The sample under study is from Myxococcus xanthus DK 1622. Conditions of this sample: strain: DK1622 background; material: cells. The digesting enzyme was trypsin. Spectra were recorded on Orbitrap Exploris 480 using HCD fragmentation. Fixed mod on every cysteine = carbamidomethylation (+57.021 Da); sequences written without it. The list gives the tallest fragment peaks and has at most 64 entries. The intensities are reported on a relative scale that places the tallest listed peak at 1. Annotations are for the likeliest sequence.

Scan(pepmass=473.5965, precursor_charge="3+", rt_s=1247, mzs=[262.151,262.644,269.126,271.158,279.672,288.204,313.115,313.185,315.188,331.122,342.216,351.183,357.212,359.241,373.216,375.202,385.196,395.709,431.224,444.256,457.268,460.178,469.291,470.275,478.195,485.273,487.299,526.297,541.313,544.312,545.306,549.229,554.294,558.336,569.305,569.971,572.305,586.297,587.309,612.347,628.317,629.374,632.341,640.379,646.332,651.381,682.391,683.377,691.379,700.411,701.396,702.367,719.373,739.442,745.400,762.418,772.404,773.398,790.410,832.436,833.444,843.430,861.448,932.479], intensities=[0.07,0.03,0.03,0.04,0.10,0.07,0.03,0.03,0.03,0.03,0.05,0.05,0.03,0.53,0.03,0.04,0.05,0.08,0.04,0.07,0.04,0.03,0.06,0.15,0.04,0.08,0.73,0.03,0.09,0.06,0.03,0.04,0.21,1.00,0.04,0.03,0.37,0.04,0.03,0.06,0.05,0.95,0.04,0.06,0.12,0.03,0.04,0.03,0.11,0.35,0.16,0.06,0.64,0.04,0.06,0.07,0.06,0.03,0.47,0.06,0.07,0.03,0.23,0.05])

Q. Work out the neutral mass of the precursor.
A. The calculation (m/z − 1.00728) × 3 returns 1417.768 Da.

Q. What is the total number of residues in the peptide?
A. The peptide is 14 residues long.

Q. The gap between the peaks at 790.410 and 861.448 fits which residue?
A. The step is 71.038; alanine (A) has residue mass 71.037 and matches it.

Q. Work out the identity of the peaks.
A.
271.158: y5-NH3++
279.672: y5++
313.185: internal-AQL
315.188: y6++
331.122: internal-DGAS
342.216: y3-NH3+
351.183: b7-H2O++
357.212: b3+
359.241: y3+
395.709: b8++
431.224: b9++
469.291: y4-H2O+
470.275: y4-NH3+
485.273: b5+
487.299: y4+
541.313: y5-NH3+
544.312: a6+
554.294: b6-H2O+
558.336: y5+
572.305: b6+
612.347: y6-NH3+
629.374: y6+
683.377: y7-NH3+
691.379: a7+
700.411: y7+
719.373: b7+
762.418: a8+
772.404: b8-H2O+
790.410: b8+
843.430: b9-H2O+
861.448: b9+
932.479: b10+

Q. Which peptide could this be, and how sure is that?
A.
* KIDGASFAAAQLAR [high]
Another precursor seems to contribute: TDRPVLVVRPPAT, charge 3, m/z 474.28; its peaks: b5+ 569.305, y6+ 640.379, b6+ 682.391, y7+ 739.442